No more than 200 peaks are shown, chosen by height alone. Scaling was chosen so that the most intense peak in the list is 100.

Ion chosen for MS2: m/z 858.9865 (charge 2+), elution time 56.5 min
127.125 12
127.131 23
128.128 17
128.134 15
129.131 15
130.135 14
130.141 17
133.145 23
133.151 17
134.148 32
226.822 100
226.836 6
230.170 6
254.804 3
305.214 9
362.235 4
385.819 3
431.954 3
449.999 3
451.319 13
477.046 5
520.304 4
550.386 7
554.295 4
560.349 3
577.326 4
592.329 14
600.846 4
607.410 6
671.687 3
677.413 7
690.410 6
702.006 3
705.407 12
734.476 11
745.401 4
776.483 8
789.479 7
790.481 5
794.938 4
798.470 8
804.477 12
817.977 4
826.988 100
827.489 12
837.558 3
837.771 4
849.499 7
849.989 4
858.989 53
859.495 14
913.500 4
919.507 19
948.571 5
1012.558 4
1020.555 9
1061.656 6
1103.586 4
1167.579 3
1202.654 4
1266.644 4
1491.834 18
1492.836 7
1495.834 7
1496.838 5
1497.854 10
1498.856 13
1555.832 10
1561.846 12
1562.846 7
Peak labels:
451.319 → y1 +K[TMTpro]
550.386 → y2 +V
798.470 → y4 +TM[Oxidation]
913.500 → y5 +D
1012.558 → y6 +V
362.235 → b1 +[TMTpro]-G
592.329 → b3 +TE
705.407 → b4 +I
804.477 → b5 +V
919.507 → b6 +D
1020.555 → b7 +T
1167.579 → b8 +M[Oxidation]
1266.644 → b9 +V
734.476 → y4-CH4SO
849.499 → y5-CH4SO
948.571 → y6-CH4SO
1061.656 → y7-CH4SO
1103.586 → b8-CH4SO
1202.654 → b9-CH4SO
677.413 → a4
776.483 → a5
826.988 → precursor-CH4SO 2+
849.989 → precursor-H2O 2+
858.989 → precursor 2+
305.214 → cleaved tag
127.125 → tag reporter
127.131 → tag reporter
128.128 → tag reporter
128.134 → tag reporter
129.131 → tag reporter
130.135 → tag reporter
130.141 → tag reporter
133.145 → tag reporter
133.151 → tag reporter
134.148 → tag reporter
827.489 → precursor-CH4SO 2+ M+1
859.495 → precursor 2+ M+1
Call: [TMTpro]-GTEIVDTM[Oxidation]VK[TMTpro]
ID confidence: 99%
Other candidates: none close
Modifications: a TMTpro tag on the N-terminus, oxidation on M8 and a TMTpro tag on K10
Mass error: -2.3 ppm
Intensity explained: 66%
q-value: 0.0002
Source protein: Putative methyl accepting chemotaxis protein (Bd1340, Q6MNB9)
Neutral mass: 1715.958 Da

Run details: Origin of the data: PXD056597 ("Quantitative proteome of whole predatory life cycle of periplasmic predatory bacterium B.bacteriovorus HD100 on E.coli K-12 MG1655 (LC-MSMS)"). Sample organism: Bdellovibrio bacteriovorus HD100. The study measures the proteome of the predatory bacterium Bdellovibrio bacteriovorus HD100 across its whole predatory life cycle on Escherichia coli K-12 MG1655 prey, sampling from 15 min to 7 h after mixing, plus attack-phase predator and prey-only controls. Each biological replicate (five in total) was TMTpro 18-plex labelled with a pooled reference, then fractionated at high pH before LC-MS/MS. Sample conditions: strain: HD100 and K-12 MG1655; material: cell pellet; genotype: wild type; medium: Ca/HEPES buffer. Digestion of the proteins employed trypsin. The spectra were recorded on Orbitrap Fusion Lumos.